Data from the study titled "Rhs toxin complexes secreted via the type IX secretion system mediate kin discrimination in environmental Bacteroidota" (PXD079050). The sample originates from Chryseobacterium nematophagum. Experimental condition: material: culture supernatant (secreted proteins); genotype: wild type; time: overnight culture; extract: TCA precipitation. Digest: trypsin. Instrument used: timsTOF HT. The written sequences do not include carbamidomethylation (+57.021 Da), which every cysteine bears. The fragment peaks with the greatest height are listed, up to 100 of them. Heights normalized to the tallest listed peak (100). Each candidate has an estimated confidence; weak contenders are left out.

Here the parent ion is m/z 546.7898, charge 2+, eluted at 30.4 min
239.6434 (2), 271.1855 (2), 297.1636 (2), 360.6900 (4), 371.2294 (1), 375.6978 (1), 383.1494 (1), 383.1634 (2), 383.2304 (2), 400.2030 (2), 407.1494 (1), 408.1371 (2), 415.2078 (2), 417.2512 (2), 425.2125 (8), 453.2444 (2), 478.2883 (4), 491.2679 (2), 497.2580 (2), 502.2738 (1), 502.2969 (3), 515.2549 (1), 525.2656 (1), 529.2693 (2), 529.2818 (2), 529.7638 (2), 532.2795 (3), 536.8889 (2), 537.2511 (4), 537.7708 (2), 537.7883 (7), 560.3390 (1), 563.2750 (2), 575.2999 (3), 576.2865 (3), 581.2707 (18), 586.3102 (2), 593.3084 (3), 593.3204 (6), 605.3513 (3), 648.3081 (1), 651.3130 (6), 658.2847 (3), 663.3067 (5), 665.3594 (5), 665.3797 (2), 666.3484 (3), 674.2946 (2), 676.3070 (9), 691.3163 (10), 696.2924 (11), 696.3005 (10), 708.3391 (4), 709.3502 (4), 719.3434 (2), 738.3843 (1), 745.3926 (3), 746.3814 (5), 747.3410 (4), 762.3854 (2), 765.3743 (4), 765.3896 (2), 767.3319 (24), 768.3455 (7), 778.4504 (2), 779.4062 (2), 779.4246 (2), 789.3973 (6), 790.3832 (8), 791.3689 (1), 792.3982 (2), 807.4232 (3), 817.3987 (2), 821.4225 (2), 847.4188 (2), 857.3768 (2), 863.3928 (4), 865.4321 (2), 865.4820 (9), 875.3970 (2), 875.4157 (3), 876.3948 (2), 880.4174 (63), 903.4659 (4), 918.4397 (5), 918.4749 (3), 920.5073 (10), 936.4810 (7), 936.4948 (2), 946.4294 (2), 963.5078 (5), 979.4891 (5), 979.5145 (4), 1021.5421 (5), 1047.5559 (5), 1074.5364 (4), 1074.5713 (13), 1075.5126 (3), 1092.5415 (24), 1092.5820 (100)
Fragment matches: 581.27 y4 | 696.29 y5 +D | 767.33 y6 +A | 880.42 y7 +L | 979.49 y8 +V | 918.44 b8 | 863.39 y7-17 | 537.79 p-18^2
Peptide call: IVLADYQDR
Certainty: 0.99
Chemical formula: C48H77N13O16
Monoisotopic mass: 1091.5611 Da
Error: +3.6 ppm
Explained intensity: 24%
Backbone bonds with an ion: 6 of 8